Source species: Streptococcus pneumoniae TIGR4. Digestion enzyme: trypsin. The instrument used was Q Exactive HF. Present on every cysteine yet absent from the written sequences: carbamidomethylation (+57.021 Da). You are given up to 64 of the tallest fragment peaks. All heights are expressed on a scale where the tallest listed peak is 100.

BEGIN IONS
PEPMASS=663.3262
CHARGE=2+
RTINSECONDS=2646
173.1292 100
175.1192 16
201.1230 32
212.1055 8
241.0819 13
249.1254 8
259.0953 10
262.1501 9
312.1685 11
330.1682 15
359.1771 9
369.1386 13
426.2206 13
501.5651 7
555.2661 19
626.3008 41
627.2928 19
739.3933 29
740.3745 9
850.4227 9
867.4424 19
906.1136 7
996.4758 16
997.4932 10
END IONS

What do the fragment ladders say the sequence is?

The precursor ion (m/z 663.3262, charge 2+) has a neutral mass of 1324.638 Da.

Start at 19.018 (water plus a proton) and follow the y series from the C-terminus:
y1 175.1192: +156.1014 = R
y3 426.2206: +251.1014 = a gap consistent with H + N
y4 555.2661: +129.0455 = E
y5 626.3008: +71.0347 = A
y6 739.3933: +113.0925 = L/I
y7 867.4424: +128.0491 = Q
y8 996.4758: +129.0334 = E
From the last y ion to the whole peptide (MH+): 329.17 = an unresolved gap

b ions in order from the N-terminus, measured from a proton (1.007):
b2 201.1230: +200.1157 = a gap consistent with L/I + S, or T + V
b3 330.1682: +129.0452 = E

Putting the steps together: [200.1157]EEQLAE[251.1014]R. This is not a full sequence. Any L could be I.

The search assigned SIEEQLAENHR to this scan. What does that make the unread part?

The gap of 200.1157 is SI, calculated 200.116.
The gap of 251.1014 is NH, calculated 251.102.
Peptide mass: 1324.637 Da (calculated).

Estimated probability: 99%
Matched peaks:
- y1+, 175.1192
- y3+, 426.2206
- y4+, 555.2661
- y5+, 626.3008
- y6+, 739.3933
- y7+, 867.4424
- y8+, 996.4758
- b2+, 201.1230
- b3+, 330.1682
- y7-NH3+, 850.4227
- a2+, 173.1292